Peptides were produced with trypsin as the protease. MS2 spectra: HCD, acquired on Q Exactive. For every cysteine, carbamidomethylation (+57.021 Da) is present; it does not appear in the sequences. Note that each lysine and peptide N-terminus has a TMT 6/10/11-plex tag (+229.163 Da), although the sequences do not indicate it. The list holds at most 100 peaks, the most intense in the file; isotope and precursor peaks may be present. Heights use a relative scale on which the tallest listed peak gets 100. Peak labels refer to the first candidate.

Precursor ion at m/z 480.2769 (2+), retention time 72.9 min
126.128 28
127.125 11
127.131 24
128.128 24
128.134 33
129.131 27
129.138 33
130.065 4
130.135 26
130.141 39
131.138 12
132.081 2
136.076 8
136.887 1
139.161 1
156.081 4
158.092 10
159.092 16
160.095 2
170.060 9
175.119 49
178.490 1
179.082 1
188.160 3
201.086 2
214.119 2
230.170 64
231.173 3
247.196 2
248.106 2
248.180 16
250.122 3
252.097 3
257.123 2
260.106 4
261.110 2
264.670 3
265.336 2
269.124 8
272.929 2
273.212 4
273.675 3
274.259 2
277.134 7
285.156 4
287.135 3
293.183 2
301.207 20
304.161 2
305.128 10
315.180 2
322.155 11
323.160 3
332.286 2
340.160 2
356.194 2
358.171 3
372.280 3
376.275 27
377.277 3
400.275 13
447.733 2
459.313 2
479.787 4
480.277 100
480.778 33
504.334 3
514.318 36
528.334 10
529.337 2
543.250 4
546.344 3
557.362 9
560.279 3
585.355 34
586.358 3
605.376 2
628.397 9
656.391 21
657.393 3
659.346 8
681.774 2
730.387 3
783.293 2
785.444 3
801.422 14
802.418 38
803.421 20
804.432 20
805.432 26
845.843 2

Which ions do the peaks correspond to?
* 175.119 = y1 +R
* 304.161 = y2 +E
* 560.279 = y5 +NAA
* 659.346 = y6 +V
* 301.207 = b1 +A
* 400.275 = b2 +V
* 514.318 = b3 +N
* 585.355 = b4 +A
* 656.391 = b5 +A
* 158.092 = y1-17
* 287.135 = y2-17
* 358.171 = y3-17
* 543.250 = y5-17
* 273.212 = a1
* 372.280 = a2
* 557.362 = a4
* 628.397 = a5
* 480.277 = p^2
* 257.123 = int NAA
* 285.156 = int VNA
* 356.194 = int VNAA
* 230.170 = intact tag
* 126.128 = tag reporter
* 127.125 = tag reporter
* 127.131 = tag reporter
* 128.128 = tag reporter
* 128.134 = tag reporter
* 129.131 = tag reporter
* 129.138 = tag reporter
* 130.135 = tag reporter
* 130.141 = tag reporter
* 131.138 = tag reporter
* 231.173 = intact tag+i
* 480.778 = p^2+i
* 586.358 = b4+i
* 657.393 = b5+i

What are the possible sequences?
1. AVNAAER (near certain, 99%)

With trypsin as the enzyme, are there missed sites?
None.

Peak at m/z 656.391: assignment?
m/z 656.391 corresponds to b5, i.e. the first 5 residues (AVNAA), charge 1+.

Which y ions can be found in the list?
y1, y2, y5 and y6.